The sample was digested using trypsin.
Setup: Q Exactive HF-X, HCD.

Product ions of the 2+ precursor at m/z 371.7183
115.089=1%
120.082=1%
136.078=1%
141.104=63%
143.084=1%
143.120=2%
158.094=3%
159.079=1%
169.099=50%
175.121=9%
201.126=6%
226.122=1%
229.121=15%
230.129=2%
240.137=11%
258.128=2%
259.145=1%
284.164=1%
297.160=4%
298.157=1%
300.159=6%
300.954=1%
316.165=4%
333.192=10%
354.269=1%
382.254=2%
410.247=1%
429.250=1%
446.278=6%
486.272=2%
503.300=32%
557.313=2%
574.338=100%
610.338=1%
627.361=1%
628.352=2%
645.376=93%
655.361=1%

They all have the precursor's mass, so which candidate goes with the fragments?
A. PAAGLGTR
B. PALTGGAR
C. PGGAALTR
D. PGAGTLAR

PAAGLGTR, listed as A. Matched b and y ions by option: 10 for A, 4 for B, 2 for C and 3 for D.

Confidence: very strong
Peak identities: 115.089 (internal-AA-CO), 141.104 (a2), 143.084 (internal-AA), 158.094 (y1-NH3), 159.079 (internal-GT), 169.099 (b2), 175.121 (y1), 240.137 (b3), 259.145 (y2-NH3), 297.160 (b4), 316.165 (y3-NH3), 333.192 (y3), 410.247 (b5), 429.250 (y4-NH3), 446.278 (y4), 486.272 (y5-NH3), 503.300 (y5), 557.313 (y6-NH3), 574.338 (y6), 627.361 (y7-H2O), 628.352 (y7-NH3), 645.376 (y7)